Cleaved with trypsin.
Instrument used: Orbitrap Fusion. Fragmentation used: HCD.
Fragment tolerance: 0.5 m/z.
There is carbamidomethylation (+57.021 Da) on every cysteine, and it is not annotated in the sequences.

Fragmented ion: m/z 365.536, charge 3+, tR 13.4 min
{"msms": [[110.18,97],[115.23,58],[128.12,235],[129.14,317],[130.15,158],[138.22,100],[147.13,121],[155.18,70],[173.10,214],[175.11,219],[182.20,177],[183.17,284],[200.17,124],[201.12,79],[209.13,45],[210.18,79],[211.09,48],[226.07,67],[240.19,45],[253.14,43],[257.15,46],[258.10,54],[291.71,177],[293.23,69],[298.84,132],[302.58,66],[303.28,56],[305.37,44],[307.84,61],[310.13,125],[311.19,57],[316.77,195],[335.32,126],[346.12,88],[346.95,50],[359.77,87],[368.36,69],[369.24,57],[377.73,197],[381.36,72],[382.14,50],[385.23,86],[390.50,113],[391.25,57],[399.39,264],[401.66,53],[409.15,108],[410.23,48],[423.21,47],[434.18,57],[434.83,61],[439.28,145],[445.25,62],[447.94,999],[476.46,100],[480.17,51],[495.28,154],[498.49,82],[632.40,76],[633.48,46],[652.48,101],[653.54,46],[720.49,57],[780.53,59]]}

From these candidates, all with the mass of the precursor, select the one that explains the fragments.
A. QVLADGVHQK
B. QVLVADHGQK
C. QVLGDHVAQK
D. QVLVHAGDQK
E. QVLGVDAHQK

C, which is QVLGDHVAQK. Matched b and y ion counts: 5 for A, 6 for B, 8 for C, 6 for D and 5 for E.

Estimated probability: 99%
Fragment matches: Imm-H (110.18); y1-H2O (129.14); y2²⁺ (138.22); y1 (147.13); a2 (200.17); b2-H2O (210.18); y2-NH3 (258.10); y5²⁺ (291.71); b6-H2O²⁺ (316.77); y3 (346.12); p-H2O³⁺ (359.77); y7²⁺ (377.73); y4 (445.25); b5-H2O (495.28)